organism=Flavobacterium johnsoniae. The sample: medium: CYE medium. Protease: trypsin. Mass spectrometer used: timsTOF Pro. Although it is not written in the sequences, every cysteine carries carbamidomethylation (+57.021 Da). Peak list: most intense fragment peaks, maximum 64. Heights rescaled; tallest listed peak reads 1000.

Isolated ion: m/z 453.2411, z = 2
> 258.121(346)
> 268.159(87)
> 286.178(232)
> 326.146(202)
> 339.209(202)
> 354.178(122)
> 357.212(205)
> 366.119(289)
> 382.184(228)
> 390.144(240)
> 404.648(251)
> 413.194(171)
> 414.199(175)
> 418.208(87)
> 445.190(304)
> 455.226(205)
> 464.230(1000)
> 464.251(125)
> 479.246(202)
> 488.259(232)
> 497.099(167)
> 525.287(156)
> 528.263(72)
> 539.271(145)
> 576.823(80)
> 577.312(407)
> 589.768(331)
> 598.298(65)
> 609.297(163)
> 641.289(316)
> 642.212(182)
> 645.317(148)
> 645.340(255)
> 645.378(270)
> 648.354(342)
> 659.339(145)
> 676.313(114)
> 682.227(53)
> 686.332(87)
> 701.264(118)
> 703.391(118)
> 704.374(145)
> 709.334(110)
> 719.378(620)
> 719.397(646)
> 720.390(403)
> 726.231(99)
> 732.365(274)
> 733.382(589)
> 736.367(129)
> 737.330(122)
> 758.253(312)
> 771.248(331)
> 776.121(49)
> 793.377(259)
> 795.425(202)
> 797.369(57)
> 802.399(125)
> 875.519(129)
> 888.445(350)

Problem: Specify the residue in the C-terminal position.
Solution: It is lysine (K).

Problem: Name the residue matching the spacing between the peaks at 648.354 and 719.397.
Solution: Difference 71.043, in line with alanine (A) (residue mass 71.037).

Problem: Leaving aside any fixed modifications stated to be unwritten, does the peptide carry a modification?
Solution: No modifications to list.

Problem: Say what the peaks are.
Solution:
- y4, 464.230
- y5, 577.312
- y6, 648.354
- y7, 719.397
- b2, 258.121
- b5-18, 525.287
- internal AAIT, 357.212

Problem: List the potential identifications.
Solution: WAAITDTK
Posterior probability: 0.99
Close rivals: none in contention